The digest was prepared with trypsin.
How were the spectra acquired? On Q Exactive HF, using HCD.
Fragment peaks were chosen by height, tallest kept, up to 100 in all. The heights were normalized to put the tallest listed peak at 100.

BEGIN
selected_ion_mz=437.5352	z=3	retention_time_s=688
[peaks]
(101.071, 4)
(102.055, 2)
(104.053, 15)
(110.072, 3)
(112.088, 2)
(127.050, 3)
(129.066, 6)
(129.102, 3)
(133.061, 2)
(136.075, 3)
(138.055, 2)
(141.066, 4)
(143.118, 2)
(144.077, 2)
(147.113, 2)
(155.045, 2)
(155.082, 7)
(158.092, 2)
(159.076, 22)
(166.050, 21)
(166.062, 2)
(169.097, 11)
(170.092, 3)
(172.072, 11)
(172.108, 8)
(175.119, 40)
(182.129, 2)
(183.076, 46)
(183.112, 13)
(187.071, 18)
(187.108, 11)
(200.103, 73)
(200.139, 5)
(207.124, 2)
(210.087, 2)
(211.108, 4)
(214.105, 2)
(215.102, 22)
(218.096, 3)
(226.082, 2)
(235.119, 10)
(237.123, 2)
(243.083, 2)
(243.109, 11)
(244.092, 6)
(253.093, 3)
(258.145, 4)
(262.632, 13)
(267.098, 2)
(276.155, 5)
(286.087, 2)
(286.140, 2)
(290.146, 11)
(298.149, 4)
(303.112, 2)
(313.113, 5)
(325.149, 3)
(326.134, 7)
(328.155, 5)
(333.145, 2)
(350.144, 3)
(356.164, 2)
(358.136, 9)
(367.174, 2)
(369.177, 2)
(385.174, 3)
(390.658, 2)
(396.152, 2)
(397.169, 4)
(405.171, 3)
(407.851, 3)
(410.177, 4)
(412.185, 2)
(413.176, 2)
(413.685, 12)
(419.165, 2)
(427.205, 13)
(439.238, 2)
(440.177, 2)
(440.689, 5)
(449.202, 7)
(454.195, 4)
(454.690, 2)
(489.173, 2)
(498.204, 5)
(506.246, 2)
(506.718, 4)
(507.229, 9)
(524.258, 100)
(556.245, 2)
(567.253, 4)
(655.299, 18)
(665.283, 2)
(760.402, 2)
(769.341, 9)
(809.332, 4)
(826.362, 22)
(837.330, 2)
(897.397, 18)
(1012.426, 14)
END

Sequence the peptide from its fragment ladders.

The precursor at m/z 437.5352, charge 3+, has a neutral mass of 1309.584 Da.

We read the y series from the C-terminus, starting from water plus a proton (19.018):
y1 175.119: +156.101 = R
y2 290.146: +115.027 = D
y3 427.205: +137.059 = H
y4 524.258: +97.053 = P
y5 655.299: +131.041 = M
y6 769.341: +114.042 = N
y7 826.362: +57.021 = G
y8 897.397: +71.035 = A
y9 1012.426: +115.029 = D
Interval from the last y ion to the full peptide (MH+): 298.17 = an unresolved gap

So far the sequence reads (298.17 Da)DAGNMPHDR, with masses in place of the unread parts.

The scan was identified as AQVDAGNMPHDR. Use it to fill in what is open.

AQV weighs 298.164, for the gap of 298.17.
The whole peptide comes to 1309.583 Da, against 1309.584 measured.

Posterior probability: 0.99
Peak labels:
| m/z | ion |
|---|---|
| 524.258 | y4 |
| 200.103 | b2 |
| 183.076 | b2-NH3 |
| 175.119 | y1 |
| 159.076 | int. DA-CO |
| 826.362 | y7 |
| 215.102 | int. VD |
| 655.299 | y5 |
| 897.397 | y8 |
| 187.071 | int. DA |
| 104.053 | imm M |
| 1012.426 | y9 |
| 262.632 | y4++ |
| 427.205 | y3 |
| 413.685 | y7++ |
| 172.072 | int. GN |
| 243.109 | int. AGN |
| 187.108 | int. VD-CO |
| 290.146 | y2 |
| 235.119 | int. PH |
| 769.341 | y6 |
| 358.136 | int. DAGN |
| 507.229 | y4-NH3 |
| 172.108 | a2 |
| 449.202 | y8++ |
| 244.092 | int. DAG |
| 129.066 | int. AG |
| 498.204 | y9-NH3++ |
| 440.689 | y8-NH3++ |
| 328.155 | y5++ |
| 101.071 | imm Q |
| 506.718 | y9++ |
| 809.332 | y7-NH3 |
| 397.169 | b4-NH3 |
| 410.177 | y3-NH3 |
| 350.144 | int. PHD |
| 110.072 | imm H |
| 405.171 | y7-NH3++ |
| 253.093 | int. HD |
| 385.174 | y6++ |
| 214.105 | y3++ |
| 286.140 | int. VDA |
| 303.112 | int. GNM |
| 506.246 | y4-H2O |
| 207.124 | int. PH-CO |
| 112.088 | imm R-NH3 |
| 144.077 | int. GN-CO |
| 158.092 | y1-NH3 |